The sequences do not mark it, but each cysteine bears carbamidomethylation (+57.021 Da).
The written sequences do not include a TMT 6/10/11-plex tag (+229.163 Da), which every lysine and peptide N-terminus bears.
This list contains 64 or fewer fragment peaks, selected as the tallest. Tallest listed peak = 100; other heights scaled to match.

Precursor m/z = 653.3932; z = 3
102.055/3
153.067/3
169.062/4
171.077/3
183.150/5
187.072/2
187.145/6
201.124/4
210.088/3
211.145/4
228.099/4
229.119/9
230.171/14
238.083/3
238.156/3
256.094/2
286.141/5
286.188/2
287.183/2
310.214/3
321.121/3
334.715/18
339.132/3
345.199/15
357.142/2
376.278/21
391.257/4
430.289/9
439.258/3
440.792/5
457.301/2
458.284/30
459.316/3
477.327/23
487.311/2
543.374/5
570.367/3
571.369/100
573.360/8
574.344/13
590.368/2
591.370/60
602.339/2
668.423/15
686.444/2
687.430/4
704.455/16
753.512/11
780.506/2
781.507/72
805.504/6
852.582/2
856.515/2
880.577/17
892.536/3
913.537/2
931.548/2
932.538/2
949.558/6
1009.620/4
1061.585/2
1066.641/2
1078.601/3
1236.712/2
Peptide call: DILPIVEGSTINTK
Confidence: 0.99
PTMs: only the fixed ones
Elemental formula: C82[13C]8H154N18[15N]2O27
Theoretical neutral mass: 1957.1501 Da
Error: +3.9 ppm
Bonds covered: 13 of 13
Source protein: ATP-dependent protease ATPase subunit HslU (hslU, B8FRG8)
Annotated peaks:
102.055 Imm-E
169.062 int. EG-H2O
183.150 int. LP-CO
187.072 int. EG
201.124 int. VE-CO
211.145 int. LP
229.119 int. VE
230.171 tag ion
286.141 int. VEG
287.183 y3-H2O++
310.214 int. PIV
345.199 b1
376.278 y1
430.289 a2
439.258 int. PIVE
458.284 b2
459.316 y2-H2O
477.327 y2
543.374 a3
571.369 b3
573.360 y3-H2O
574.344 y3-NH3
591.370 y3
668.423 b4
686.444 y4-H2O
687.430 y4-NH3
704.455 y4
753.512 a5
781.507 b5
805.504 y5
852.582 a6
880.577 b6
892.536 y6
931.548 y7-H2O
932.538 y7-NH3
949.558 y7
1009.620 b7
1066.641 b8
1078.601 y8
1236.712 b10-H2O

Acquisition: In terms of species, the sample is from Desulfitobacterium hafniense DCB-2. Sample conditions: strain: DCB-2; material: cells; extract: OFF-Gel peptide fraction; fraction: 01. Peptides were generated by digestion with trypsin. Instrument = Orbitrap Fusion Lumos; fragmentation = HCD.